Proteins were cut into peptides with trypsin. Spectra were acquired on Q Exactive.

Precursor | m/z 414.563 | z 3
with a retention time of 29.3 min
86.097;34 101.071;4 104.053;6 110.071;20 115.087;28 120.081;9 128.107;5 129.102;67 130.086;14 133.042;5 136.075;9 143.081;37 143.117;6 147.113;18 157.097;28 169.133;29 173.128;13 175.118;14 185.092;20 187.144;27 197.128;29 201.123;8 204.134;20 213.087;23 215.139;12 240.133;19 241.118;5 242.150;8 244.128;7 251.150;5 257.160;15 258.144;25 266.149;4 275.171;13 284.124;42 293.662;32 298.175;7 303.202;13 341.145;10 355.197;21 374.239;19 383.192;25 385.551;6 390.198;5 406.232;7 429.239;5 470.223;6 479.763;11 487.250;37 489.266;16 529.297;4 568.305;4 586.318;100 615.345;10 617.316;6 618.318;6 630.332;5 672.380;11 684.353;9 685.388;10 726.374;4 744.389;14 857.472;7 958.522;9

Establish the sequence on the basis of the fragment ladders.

Neutral precursor mass: 1240.667 Da, from m/z 414.563 at charge 3+.

Reading from the C-terminal end, the y series starts at water plus a proton (19.018):
y1 147.113: +128.095 = K
y2 275.171: +128.058 = Q
y3 390.198: +115.027 = D
y4 487.250: +97.052 = P
y5 615.345: +128.095 = K
y6 744.389: +129.044 = E
y7 857.472: +113.083 = L/I
y8 958.522: +101.050 = T
Mass difference, last y ion to MH+: 283.15 = residues not identified by this step

Result: <283.15>TLEKPDQK, incomplete where a mass is shown. Leu and Ile weigh the same, so both are written L.

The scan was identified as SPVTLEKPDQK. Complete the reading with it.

283.15 Da is SPV, whose residues add up to 283.153.
Whole peptide: calculated 1240.666 Da, measured 1240.667.

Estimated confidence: very strong
Identified fragments:
mz,ion
129.102,y1-H2O
487.250,y4
86.097,immonium L/I
157.097,a2
258.144,y2-NH3
355.197,EKP internal
185.092,b2
147.113,y1
257.160,y2-H2O
130.086,y1-NH3
744.389,y6
275.171,y2
479.763,y8++
615.345,y5
341.145,PDQ internal
958.522,y8
857.472,y7
298.175,PVT internal
244.128,y4++
385.551,y10+++
470.223,y4-NH3
429.239,y7++
390.198,y3
726.374,y6-H2O
101.071,immonium Q
529.297,y9++
266.149,b3-H2O
Apparently also in the isolation window: AAVPDAVGK (2+, m/z 414.23): b2 143.081, y2 204.134, b3 242.150, y3 303.202, y4 374.239, y5 489.266, y6 586.318, y7 685.388